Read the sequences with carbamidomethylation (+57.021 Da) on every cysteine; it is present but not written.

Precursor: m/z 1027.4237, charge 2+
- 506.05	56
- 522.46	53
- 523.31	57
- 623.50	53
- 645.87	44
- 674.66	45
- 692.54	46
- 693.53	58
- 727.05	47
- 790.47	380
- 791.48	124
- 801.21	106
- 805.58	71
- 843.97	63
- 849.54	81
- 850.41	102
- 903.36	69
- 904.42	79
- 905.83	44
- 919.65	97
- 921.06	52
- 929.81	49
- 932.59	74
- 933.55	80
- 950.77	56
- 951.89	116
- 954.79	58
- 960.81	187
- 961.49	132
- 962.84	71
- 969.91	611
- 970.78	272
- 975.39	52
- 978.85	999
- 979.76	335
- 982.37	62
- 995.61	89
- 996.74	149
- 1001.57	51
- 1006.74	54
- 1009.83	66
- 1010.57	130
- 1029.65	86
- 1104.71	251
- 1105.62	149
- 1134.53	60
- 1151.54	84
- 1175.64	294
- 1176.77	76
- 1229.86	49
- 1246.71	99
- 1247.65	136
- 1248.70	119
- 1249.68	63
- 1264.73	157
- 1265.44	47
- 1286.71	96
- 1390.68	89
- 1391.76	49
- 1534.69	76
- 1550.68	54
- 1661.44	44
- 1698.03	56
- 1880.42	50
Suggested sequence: ENIFCSQASNLS[Phospho]TEM[Oxidation]AR
P(correct): 80%
Lower-ranked matches: ENIFCSQASNLST[Phospho]EM[Oxidation]AR (prob. 20%)
Protein match: Varicose-related protein (VCR, Q9LTT9); Organism: Arabidopsis thaliana; Measured neutral mass: 2052.833 Da
Matched peaks, taking the likeliest candidate: [(978.85, "precursor-H3PO4++"), (790.47, "y(6)"), (1175.64, "y(10)"), (1104.71, "y(9)"), (1264.73, "b(11)"), (1105.62, "y(9) 13C"), (1247.65, "b(11)-NH3"), (791.48, "y(6) 13C"), (1248.70, "b(11)-NH3 13C"), (1246.71, "b(11)-H2O"), (919.65, "y(8)-H3PO4"), (1286.71, "y(11)-NH3"), (1390.68, "y(12)"), (1151.54, "b(10)"), (849.54, "y(14)++"), (933.55, "b(8)-NH3"), (1176.77, "y(10) 13C"), (932.59, "b(8)-H2O"), (805.58, "y(7)-H3PO4"), (903.36, "y(7)"), (1134.53, "b(10)-NH3"), (1550.68, "y(13)"), (1006.74, "y(9)-H3PO4"), (623.50, "y(5)"), (522.46, "y(4)"), (1391.76, "y(12) 13C"), (727.05, "y(13)-H3PO4++"), (692.54, "y(6)-H3PO4")]

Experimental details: Origin (species): Arabidopsis thaliana. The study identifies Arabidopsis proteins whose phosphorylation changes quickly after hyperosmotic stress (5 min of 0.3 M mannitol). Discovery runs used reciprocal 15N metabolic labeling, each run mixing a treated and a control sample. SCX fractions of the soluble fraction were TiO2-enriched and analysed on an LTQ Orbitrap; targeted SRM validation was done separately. Experimental condition: strain: Columbia-0; genotype: wild type; time: 10 d growth, 5 min treatment; medium: modified Murashige and Skoog liquid medium with 1% sucrose; extract: soluble fraction, phosphopeptides enriched by TiO2; fraction: SCX fraction 5. MS used: LTQ Orbitrap. Expect fragment mass errors of up to 0.5 m/z.